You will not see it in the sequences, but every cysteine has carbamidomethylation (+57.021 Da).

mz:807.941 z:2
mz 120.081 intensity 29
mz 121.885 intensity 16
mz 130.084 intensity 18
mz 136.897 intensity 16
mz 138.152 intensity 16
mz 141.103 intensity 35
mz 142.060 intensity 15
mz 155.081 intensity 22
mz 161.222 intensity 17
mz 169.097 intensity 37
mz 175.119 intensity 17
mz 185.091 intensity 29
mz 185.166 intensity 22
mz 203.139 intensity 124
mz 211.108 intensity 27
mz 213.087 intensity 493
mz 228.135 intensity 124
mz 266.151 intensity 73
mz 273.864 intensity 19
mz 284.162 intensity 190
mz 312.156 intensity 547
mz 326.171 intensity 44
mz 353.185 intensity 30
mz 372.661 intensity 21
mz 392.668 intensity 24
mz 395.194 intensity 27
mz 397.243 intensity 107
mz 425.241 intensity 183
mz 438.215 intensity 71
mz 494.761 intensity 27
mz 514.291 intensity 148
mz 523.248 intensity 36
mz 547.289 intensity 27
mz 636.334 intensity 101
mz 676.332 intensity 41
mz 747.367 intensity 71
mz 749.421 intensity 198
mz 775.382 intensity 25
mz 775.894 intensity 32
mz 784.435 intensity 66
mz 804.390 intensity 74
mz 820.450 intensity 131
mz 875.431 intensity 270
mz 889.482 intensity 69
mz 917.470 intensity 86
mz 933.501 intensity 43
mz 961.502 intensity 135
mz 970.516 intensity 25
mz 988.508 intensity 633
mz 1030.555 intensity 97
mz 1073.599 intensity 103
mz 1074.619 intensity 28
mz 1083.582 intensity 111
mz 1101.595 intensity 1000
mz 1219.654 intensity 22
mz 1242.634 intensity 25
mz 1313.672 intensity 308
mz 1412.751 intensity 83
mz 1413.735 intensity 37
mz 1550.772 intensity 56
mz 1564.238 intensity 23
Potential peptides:
  APPSPPAEGALLPDVIA 0.98
Elemental formula: C74H119N17O23; Matched intensity: 69%; Bond coverage: 11 of 16; From protein: Microtubule-associated protein 1A-like (LOC113508695, A0A7E5X2Y6); Position in protein: 1790-1806
Fragment assignments: 141.103 [a2]; 169.097 [b2]; 185.091 [int PS]; 203.139 [y2]; 213.087 [int PD]; 266.151 [b3]; 312.156 [int PDV]; 326.171 [int LPD]; 353.185 [b4]; 395.194 [int PPAE]; 425.241 [int LPDV]; 514.291 [y5]; 523.248 [int PPAEGA]; 547.289 [b6]; 747.367 [b8]; 804.390 [b9]; 875.431 [b10]; 970.516 [b11-H2O]; 988.508 [b11]; 1073.599 [a12]; 1083.582 [b12-H2O]; 1101.595 [b12]; 1313.672 [b14]; 1412.751 [b15]

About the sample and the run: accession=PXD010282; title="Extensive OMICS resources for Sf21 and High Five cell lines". Species listed for the study: Spodoptera frugiperda and Trichoplusia ni. Experimental condition: strain: High Five; material: cells; extract: tryptic peptides, high pH reversed-phase prefractionated; method: MaxQuant Andromeda peak list, HCD FTMS. Digestion protease: trypsin. Fragment m/z values are singly charged equivalents where a charge could be assigned, and as recorded otherwise.